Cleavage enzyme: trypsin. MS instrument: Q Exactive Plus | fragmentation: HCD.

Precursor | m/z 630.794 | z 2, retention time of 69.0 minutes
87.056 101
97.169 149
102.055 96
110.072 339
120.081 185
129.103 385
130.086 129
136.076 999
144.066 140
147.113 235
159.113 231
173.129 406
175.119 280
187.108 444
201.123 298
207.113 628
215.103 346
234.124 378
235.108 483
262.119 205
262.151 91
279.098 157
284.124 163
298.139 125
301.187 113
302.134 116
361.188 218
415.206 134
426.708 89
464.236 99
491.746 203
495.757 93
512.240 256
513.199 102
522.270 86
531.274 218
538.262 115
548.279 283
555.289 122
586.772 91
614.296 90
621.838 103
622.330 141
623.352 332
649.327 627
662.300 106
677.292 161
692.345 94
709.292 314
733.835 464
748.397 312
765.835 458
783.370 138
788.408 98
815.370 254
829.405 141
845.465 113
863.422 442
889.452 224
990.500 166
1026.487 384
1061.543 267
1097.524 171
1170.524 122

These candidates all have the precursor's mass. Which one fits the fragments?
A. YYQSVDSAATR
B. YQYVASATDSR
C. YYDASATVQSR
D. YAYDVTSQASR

Candidate D, YAYDVTSQASR. b and y ions with a match: 2 for A, 4 for B, 5 for C and 10 for D.

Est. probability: 99%
Labelled peaks: imm(Y) (136.076); a2 (207.113); y6 (649.327); b2 (235.108); y8 (863.422); y9 (1026.487); y7 (748.397); y5 (548.279); y1 (175.119); y10 (1097.524); b4 (513.199); y2 (262.151)